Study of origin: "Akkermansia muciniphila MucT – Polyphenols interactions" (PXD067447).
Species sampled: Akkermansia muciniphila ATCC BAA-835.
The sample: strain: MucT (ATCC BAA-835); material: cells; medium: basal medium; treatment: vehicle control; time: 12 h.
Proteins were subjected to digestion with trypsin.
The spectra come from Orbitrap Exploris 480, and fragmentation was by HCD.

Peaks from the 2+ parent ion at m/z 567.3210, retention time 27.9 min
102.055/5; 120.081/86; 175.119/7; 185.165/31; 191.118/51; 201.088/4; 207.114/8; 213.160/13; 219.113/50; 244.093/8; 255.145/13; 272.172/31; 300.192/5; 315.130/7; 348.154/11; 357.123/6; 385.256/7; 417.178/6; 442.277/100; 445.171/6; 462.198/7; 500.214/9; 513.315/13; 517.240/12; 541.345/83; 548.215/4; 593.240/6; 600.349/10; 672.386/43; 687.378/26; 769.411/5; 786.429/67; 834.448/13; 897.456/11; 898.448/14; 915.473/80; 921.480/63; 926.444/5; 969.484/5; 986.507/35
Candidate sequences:
1) LVSFSSPALGR, 0.98
Mods: none | Explained intensity: 28% | Backbone bonds with an ion: 6 of 10 | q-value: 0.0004 | Source protein: Glycosyl hydrolase family 109 protein 1 (Amuc_0017, B2UL75) | Position in protein: 288-298 | Protein's organism: Akkermansia muciniphila | Neutral mass: 1132.627 Da | Order not fixed by the main ion series: L1-V2, P7-G10
Matched peaks: y1 = 175.119 | y5 = 513.315 | y6 = 600.349 | y7 = 687.378 | y8 = 834.448 | y9 = 921.480 | b2 = 213.160 | b3 = 300.192 | a2 = 185.165 | imm. F = 120.081
Likely co-fragmented peptide: FAENMVGLPR/2 at m/z 567.30, with b2 = 219.113 | y2 = 272.172 | b3 = 348.154 | y3 = 385.256 | y4 = 442.277 | b4 = 462.198 | y5 = 541.345 | b5 = 593.240 | y6 = 672.386 | y7 = 786.429 | y8 = 915.473 | y9 = 986.507